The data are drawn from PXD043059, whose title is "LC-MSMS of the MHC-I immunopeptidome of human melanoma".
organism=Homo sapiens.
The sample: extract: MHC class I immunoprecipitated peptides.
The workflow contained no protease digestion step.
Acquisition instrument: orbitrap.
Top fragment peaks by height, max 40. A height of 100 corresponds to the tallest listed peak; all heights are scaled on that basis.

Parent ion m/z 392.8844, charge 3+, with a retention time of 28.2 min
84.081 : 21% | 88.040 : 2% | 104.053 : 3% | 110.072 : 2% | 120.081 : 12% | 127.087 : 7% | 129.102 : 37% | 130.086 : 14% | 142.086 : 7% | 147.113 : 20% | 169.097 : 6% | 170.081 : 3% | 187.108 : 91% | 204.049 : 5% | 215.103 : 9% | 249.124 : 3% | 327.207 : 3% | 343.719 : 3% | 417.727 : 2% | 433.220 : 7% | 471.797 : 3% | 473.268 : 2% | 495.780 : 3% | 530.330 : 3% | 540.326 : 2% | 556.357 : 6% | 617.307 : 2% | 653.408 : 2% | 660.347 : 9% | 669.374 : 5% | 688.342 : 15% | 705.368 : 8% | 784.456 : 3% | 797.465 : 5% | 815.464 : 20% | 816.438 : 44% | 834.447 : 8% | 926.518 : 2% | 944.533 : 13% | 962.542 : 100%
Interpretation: DVFERPSAKK - 99%
Theoretical neutral mass: 1175.6299 Da; Error: +1.3 ppm; Intensity explained: 66%; Bonds covered: 4 of 9; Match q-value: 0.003; Protein: Microfibrillar-associated protein 1 (MFAP1, P55081); Observed mass: 1175.631 Da; Order not shown by the fragments: D1-V2, F3-E4, P6-K9
Identified fragments: 84.081 is imm K-NH3 | 88.040 is a1 | 120.081 is imm F | 129.102 is y1-H2O | 130.086 is y1-NH3 | 147.113 is y1 | 187.108 is a2 | 215.103 is b2 | 343.719 is y6^2+ | 433.220 is int. FER | 530.330 is y5 | 797.465 is y7-H2O | 944.533 is y8-H2O | 962.542 is y8